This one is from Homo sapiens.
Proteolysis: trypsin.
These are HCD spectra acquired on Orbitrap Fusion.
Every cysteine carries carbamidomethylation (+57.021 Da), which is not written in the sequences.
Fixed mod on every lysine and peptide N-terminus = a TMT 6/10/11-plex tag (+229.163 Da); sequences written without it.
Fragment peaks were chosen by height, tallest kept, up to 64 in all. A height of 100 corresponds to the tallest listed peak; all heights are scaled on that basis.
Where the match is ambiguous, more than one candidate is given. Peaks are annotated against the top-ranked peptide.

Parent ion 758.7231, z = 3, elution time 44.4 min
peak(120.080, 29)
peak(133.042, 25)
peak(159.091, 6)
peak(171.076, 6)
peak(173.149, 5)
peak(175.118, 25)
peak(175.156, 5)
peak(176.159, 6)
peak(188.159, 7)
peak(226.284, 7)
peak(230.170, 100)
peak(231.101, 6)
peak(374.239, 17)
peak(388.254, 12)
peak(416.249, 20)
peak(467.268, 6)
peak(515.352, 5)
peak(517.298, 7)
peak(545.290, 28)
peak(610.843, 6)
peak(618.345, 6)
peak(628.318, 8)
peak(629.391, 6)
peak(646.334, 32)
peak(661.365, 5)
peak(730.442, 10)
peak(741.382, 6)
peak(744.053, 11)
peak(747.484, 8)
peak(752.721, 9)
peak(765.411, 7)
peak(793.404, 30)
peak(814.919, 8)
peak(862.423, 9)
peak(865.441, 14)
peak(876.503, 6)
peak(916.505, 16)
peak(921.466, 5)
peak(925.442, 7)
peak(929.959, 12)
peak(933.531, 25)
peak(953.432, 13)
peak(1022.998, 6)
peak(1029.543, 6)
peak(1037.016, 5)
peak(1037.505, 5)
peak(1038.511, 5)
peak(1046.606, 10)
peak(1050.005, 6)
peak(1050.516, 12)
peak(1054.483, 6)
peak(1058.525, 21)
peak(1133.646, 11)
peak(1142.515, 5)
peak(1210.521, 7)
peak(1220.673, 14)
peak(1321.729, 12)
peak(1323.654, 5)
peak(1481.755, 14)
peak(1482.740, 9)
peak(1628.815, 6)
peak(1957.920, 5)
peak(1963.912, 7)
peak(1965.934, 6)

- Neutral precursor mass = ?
  2273.147 Da, obtained as 3 × (m/z − 1.00728).

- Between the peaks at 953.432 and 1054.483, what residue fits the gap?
  Peak-to-peak difference 101.051; matches threonine (T), residue mass 101.048.

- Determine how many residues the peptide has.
  15 amino acid residues.

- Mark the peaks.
  175.118 y1 +R; 374.239 y4++ +TNK; 876.503 y5 +E; 933.531 y6 +G; 467.268 y6++; 1046.606 y7 +L; 1133.646 y8 +S; 1220.673 y9 +S; 610.843 y9++; 1321.729 y10 +T; 661.365 y10++; 1481.755 y11 +C; 741.382 y11++; 1628.815 y12 +F; 814.919 y12++; 865.441 y13++ +T; 929.959 y14++ +E; 416.249 b1 +W; 545.290 b2 +E; 646.334 b3 +T; 793.404 b4 +F; 953.432 b5 +C; 1054.483 b6 +T; 1050.516 b14++; 515.352 y2-NH3; 629.391 y3-NH3; 730.442 y4-NH3; 916.505 y6-NH3; 628.318 b3-H2O; 1210.521 b8-H2O; 388.254 a1; 517.298 a2; 618.345 a3; 765.411 a4; 925.442 a5; 752.721 prec-H2O+++; 120.080 imm(F); 133.042 imm(C(cam)); 159.091 imm(W); 230.170 tag ion

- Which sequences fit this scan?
  WETFCTSSLGETNKR
Conf.: near certain, 99%

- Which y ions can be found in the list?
  y1, y4, y5, y6, y7, y8, y9, y10, y11, y12, y13 and y14.

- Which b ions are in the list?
  b1, b2, b3, b4, b5, b6 and b14.

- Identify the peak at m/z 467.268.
  m/z 467.268 is assigned as y6++, that is, the last 6 residues (GETNKR), charge 2+.